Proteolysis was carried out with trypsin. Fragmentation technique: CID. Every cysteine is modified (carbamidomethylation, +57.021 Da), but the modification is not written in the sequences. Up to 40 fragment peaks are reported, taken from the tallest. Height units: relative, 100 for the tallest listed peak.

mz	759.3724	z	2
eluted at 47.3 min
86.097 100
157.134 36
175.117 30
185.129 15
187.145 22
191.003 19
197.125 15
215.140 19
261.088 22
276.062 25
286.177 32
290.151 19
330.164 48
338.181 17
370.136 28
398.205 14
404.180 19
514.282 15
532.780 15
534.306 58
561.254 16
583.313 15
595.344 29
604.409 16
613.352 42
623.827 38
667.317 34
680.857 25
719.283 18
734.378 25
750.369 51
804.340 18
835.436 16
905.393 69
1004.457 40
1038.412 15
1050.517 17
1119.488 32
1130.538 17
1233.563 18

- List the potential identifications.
  IATLDVTDQGDVDR, probability 99%

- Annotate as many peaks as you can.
  immonium L/I (86.097) | a2 (157.134) | y1 (175.117) | b2 (185.129) | b3 (286.177) | y2 (290.151) | internal-TLD (330.164) | b5 (514.282) | y5 (561.254) | b6-H2O (595.344) | b6 (613.352) | y12++ (667.317) | p-H2O++ (750.369) | y7 (804.340) | y8 (905.393) | y9 (1004.457) | y10 (1119.488)

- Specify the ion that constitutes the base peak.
  m/z 86.097, ion immonium L/I, the immonium ion of leucine or isoleucine.